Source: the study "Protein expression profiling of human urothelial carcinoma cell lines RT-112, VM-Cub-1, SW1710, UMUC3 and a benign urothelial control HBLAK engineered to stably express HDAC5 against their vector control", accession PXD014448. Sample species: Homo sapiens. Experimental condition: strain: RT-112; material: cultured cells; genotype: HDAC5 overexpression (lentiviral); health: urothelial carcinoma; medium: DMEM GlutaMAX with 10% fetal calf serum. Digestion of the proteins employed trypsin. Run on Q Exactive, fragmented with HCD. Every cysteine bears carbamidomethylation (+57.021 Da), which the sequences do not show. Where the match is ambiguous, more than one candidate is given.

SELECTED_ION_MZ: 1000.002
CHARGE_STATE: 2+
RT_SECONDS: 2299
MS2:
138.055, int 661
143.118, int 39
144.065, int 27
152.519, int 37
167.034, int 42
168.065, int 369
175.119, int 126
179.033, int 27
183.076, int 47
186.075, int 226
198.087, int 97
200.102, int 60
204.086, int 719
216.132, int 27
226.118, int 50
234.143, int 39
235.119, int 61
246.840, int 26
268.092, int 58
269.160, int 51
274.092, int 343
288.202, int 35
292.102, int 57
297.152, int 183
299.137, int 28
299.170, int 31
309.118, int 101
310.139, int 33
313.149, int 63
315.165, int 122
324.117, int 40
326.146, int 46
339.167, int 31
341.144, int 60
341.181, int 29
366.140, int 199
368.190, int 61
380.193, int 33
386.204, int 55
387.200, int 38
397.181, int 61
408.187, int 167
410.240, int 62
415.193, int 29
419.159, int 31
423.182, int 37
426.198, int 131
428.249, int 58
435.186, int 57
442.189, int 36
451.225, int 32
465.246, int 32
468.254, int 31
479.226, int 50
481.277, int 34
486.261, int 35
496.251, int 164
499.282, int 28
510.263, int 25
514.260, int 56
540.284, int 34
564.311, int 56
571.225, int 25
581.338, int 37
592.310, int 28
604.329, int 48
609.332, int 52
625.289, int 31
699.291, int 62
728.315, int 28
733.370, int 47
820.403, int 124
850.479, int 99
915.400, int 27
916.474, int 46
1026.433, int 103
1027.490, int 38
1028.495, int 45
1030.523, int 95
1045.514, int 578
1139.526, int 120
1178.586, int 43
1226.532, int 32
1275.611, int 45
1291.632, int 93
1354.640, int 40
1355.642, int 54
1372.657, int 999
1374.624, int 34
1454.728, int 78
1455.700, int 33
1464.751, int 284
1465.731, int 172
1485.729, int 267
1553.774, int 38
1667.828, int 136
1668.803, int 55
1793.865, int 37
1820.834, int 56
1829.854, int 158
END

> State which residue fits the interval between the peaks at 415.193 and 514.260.
The gap equals 99.067 and corresponds to valine (V), which has a residue mass of 99.068.

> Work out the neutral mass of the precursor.
Neutral mass: 1997.989 Da; formula: (m/z − 1.00728) × 2.

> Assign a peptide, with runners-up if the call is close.
AQGGTVLPTEPQSEEQLSK, high

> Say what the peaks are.
183.076 b2-NH3, 200.102 b2, 216.132 y2-H2O, 234.143 y2, 313.149 int(PQS), 315.165 int(GGTV), 387.200 a5, 397.181 b5-H2O, 415.193 b5, 442.189 int(EPQS), 496.251 b6-H2O, 514.260 b6, 604.329 y5, 609.332 b7-H2O, 699.291 int(PQSEEQ), 733.370 y6, 820.403 y7, 1028.495 y9-NH3, 1045.514 y9, 1275.611 y11, 1354.640 y12-H2O, 1355.642 y12-NH3, 1372.657 y12, 1485.729 y13, 1667.828 y15-H2O

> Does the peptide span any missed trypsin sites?
There are none.

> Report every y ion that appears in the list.
y2, y5, y6, y7, y9, y11, y12 and y13.

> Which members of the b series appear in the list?
b2, b5 and b6.

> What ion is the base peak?
Peak m/z 1372.657 -> y12: the last 12 residues (PTEPQSEEQLSK), charge 1+.